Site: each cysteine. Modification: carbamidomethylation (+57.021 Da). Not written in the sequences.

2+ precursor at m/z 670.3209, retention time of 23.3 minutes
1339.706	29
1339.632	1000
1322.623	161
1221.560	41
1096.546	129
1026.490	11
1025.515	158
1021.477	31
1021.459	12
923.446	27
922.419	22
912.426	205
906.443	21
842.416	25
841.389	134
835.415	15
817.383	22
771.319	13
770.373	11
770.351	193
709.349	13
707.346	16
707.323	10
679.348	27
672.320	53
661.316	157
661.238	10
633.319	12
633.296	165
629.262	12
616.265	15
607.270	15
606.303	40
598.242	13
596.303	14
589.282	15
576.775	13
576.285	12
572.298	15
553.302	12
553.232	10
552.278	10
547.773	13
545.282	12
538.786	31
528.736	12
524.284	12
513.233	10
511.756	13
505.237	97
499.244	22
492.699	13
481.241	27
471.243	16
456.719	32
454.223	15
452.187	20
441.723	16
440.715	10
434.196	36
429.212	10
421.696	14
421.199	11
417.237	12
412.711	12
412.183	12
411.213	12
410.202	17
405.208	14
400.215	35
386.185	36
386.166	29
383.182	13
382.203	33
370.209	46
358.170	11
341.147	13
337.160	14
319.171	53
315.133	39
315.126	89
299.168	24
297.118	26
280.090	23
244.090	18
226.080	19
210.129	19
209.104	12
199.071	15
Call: ENALAAHQADSGR - near certain
Calculated monoisotopic mass: 1338.6276 Da; Explained intensity: 70%; Bonds covered: 9 of 12; Protein match: Intermediate filament-like cell shape determinant creS (creS, A0A0H3CD98); Protein's organism: Caulobacter vibrioides; Measured neutral mass: 1338.627 Da; Termini: one end was not made by the enzyme; Order not shown by the fragments: E1-N2, S11-R13
Matched peaks: y3 (319.17), y4 (434.20), y5 (505.24), y6 (633.30), y7 (770.35), y8 (841.39), y8++ (421.20), y9 (912.43), y9++ (456.72), y10 (1025.52), y11 (1096.55), b2 (244.09), b3 (315.13), b5 (499.24), b7 (707.35), b8 (835.42), b9 (906.44), b10 (1021.48), y6-NH3 (616.27), b2-H2O (226.08), b3-H2O (297.12), b4-H2O (410.20), b5-H2O (481.24), b6-H2O (552.28), b8-H2O (817.38), a7 (679.35), precursor-H2O++ (661.32), precursor (1339.63), internal-AH (209.10), internal-NAL (299.17), internal-AHQ (337.16), internal-NALA (370.21), internal-HQAD (452.19)

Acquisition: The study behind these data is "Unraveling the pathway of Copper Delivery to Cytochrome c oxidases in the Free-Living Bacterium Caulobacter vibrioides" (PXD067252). Biological source: Caulobacter vibrioides NA1000. Sample details: strain: NA1000; material: whole cells. Digestion was done with trypsin. The spectra were recorded on timsTOF Pro.